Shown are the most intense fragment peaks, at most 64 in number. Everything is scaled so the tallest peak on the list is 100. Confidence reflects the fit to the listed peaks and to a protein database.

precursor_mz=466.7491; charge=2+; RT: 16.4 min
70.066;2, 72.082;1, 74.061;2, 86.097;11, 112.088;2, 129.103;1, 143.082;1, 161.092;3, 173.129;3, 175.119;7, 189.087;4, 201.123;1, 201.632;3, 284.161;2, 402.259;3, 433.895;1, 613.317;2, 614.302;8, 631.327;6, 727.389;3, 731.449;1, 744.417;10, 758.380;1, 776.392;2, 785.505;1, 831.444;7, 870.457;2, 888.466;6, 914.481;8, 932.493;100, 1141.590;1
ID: TSIGGDARR [almost certain, 99%]
Mods: none | Theoretical neutral mass: 931.4835 Da | Precursor error: +0.1 ppm | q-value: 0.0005 | Neutral mass: 931.484 Da | Residues the ladder does not order: G4-D6, A7-R8
Assigned peaks: 175.119: y(1)+ +R; 402.259: y(3)+ +AR; 631.327: y(6)+ +GGD; 744.417: y(7)+ +I; 831.444: y(8)+ +S; 189.087: b(2)+ +TS; 758.380: b(8)+; 613.317: y(6)-H2O+; 614.302: y(6)-NH3+; 727.389: y(7)-NH3+; 284.161: b(3)-H2O+; 74.061: a(1)+; 161.092: a(2)+; 932.493: precursor+; 86.097: imm(L/I); 112.088: imm(R-NH3)

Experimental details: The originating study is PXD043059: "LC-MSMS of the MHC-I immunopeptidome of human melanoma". The sample was sourced from Homo sapiens. Sample conditions: extract: MHC class I immunoprecipitated peptides. No enzymatic digestion preceded the measurement of these peptides. These spectra were measured on orbitrap.